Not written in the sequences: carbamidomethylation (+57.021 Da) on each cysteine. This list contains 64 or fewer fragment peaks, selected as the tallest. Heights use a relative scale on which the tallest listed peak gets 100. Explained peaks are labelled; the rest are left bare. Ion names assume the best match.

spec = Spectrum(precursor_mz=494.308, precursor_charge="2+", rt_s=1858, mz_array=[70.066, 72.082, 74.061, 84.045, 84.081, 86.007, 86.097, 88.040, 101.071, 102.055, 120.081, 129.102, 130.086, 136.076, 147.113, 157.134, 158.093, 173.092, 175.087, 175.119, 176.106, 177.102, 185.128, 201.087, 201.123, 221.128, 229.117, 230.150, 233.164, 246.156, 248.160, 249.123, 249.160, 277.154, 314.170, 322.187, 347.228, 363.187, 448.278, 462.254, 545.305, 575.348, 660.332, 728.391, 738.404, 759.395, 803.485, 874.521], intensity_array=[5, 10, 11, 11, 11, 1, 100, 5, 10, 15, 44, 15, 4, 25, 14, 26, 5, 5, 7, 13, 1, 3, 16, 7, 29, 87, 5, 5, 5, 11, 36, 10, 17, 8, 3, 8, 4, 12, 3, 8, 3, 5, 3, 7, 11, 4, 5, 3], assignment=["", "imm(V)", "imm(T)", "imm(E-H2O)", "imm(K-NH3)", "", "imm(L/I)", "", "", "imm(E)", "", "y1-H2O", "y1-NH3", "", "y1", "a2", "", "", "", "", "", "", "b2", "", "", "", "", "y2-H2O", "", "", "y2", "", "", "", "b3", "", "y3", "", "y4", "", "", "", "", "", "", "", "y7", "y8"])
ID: LAELLTVTK
How sure: 99%
Competing matches: -
PTMs: none
Molecular formula: C45H82N10O14
Monoisotopic mass: 986.6012 Da
Share of listed intensity explained: 45%
Cleavages seen: 7 of 8
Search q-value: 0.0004
Protein match: Probable 26S proteasome regulatory subunit rpn-6.2 (LMXM_02_0370, E9AJK0)
Position in protein: 58-66
Neutral mass: 986.601 Da
Order taken from the database: none

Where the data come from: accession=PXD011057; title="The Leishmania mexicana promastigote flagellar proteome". Organism: Leishmania mexicana MHOM/GT/2001/U1103. The study defines the protein composition of the Leishmania mexicana promastigote flagellum. Promastigotes were deflagellated by calcium shock and mechanical shearing; isolated flagella and deflagellated cell bodies were each split into detergent-soluble and detergent-insoluble fractions, and the four fractions were compared by label-free spectral index quantitation (SINQ) to find proteins enriched in each. Sample conditions: run type: fraction series; time: promastigote stage; material: deflagellated cell bodies; extract: detergent-soluble (1% octylglucoside supernatant); fraction: gel slice 3. Protease: trypsin. Data acquired on Q Exactive.